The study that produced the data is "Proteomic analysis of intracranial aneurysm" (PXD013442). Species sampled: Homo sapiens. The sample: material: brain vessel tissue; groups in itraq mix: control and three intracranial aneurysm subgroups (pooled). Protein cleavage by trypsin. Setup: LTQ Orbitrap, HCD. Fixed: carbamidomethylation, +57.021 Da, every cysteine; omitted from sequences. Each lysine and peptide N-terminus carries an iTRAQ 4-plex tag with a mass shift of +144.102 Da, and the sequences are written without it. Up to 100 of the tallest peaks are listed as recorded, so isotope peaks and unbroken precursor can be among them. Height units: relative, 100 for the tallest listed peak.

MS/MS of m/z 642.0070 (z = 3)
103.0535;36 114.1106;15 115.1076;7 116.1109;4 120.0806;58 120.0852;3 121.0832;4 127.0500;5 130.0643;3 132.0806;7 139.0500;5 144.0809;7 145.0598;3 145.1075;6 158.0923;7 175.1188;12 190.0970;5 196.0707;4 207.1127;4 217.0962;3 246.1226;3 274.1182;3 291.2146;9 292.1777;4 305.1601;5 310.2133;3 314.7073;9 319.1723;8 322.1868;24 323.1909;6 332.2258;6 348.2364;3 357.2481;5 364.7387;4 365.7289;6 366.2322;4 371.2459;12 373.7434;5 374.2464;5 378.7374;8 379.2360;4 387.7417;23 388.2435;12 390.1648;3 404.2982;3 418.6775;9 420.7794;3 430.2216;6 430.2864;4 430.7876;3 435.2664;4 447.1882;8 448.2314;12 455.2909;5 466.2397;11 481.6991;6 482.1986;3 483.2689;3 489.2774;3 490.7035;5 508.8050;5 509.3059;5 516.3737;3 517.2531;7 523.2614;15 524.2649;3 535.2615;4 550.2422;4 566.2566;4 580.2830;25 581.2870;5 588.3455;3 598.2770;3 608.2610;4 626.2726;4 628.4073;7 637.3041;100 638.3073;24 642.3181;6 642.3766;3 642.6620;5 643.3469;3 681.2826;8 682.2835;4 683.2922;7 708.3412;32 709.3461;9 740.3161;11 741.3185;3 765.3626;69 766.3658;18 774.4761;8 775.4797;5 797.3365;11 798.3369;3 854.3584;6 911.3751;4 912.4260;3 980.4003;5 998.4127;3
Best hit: KAGTQIENIDEDFR
ID confidence: confident
Chemical formula: C77[13C]6H134N22[15N]2O28
Calculated monoisotopic mass: 1922.9941 Da
Error: +2.6 ppm
Intensity explained: 27%
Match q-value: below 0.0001
From protein: Alpha-actinin-4 (ACTN4, O43707)
Neutral mass: 1922.999 Da
Residues whose order the peaks leave open: K1-Q5, I6-E7, N8-I9, E11-D12
Marked peaks:
175.1188	y1
322.1868	y2
566.2566	y4
681.2826	y5
774.4761	b5
387.7417	b5(2+)
508.8050	b7(2+)
158.0923	y1-NH3
305.1601	y2-NH3
628.4073	b4-H2O
314.7073	b4-H2O(2+)
378.7374	b5-H2O(2+)
120.0806	F immonium
114.1106	reporter ion
115.1076	reporter ion
116.1109	reporter ion
121.0832	F immonium isotope
323.1909	y2 isotope
379.2360	b5-H2O(2+) isotope
388.2435	b5(2+) isotope
509.3059	b7(2+) isotope
682.2835	y5 isotope
775.4797	b5 isotope